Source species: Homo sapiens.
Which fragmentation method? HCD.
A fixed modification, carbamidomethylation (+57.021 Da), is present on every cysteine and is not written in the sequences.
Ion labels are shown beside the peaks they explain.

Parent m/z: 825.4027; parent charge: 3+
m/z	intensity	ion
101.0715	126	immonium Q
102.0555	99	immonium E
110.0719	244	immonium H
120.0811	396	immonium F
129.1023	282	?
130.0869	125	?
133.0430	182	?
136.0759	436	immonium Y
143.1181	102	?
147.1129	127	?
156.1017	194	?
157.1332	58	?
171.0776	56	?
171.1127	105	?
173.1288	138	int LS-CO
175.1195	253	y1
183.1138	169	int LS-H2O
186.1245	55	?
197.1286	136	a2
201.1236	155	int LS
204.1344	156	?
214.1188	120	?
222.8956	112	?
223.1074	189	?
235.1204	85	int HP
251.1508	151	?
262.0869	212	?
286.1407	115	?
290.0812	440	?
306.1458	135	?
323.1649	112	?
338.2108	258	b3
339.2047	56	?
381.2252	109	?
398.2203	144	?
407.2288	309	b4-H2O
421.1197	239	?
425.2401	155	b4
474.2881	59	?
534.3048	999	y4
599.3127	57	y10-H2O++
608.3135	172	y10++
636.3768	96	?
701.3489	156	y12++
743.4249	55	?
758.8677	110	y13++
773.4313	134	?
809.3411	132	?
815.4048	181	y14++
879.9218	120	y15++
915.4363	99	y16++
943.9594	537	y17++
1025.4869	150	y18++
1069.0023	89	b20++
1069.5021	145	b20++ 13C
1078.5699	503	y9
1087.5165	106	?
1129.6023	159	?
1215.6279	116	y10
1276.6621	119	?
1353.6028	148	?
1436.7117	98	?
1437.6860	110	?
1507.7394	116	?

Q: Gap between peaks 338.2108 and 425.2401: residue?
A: The difference is 87.0293, which corresponds to serine (S), residue mass 87.0320.

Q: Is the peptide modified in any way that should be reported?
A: Yes. Mods: cyclisation to pyroglutamate on the N-terminus.

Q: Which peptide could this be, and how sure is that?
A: (pyro)-QILSYGAELDADHPGFKDPVYR (prob. 99%)

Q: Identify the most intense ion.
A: The identity of the m/z 534.3048 peak is y4: the last 4 residues (PVYR), charge 1+.

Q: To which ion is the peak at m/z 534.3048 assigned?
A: The peak at m/z 534.3048 is assigned to y4, which represents the last 4 residues (PVYR), charge 1+.

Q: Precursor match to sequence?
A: Using the theoretical m/z of 825.4044, one obtains an error of -2.1 ppm.

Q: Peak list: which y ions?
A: y1, y4, y9, y10, y12, y13, y14, y15, y16, y17 and y18.